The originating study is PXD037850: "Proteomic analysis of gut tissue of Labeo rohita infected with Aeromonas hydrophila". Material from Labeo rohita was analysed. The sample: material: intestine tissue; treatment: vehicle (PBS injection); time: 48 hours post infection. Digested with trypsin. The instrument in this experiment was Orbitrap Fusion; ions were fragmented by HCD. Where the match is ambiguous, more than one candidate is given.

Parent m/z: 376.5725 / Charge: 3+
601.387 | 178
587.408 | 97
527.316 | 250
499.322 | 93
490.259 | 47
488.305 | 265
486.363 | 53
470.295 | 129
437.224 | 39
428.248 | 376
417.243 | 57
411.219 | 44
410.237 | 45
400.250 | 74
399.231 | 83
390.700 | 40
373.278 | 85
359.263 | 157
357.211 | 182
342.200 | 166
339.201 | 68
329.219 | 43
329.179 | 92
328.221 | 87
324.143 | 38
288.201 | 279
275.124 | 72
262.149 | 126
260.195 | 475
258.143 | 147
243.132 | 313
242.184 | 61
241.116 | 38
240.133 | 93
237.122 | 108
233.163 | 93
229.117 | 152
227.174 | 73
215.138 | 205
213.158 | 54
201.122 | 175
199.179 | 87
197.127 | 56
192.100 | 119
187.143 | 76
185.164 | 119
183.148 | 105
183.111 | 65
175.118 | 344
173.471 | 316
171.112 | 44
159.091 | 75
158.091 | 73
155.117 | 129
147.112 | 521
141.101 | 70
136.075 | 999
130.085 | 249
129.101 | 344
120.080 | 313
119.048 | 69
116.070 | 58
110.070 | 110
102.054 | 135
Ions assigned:
- 102.05: imm(E)
- 129.10: y1-H2O
- 130.09: y1-NH3
- 147.11: y1
- 240.13: b2-H2O
- 241.12: b2-NH3
- 242.18: y2-H2O
- 258.14: b2
- 260.20: y2
- 329.22: a3
- 339.20: b3-H2O
- 342.20: internal-VLE
- 357.21: b3
- 359.26: y3
- 400.25: a4
- 410.24: b4-H2O
- 411.22: b4-NH3
- 428.25: b4
- 470.30: y4-H2O
- 488.31: y4
- 499.32: a5
- 527.32: b5
- 601.39: y5
Match: KEVAVLEVIK (confidence 99%)
Chemical formula: C52H94N12O15 | Bonds covered: 8 of 9 | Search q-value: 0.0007 | Species: Labeo rohita | Observed mass: 1126.696 Da | Residues whose order the peaks leave open: K1-E2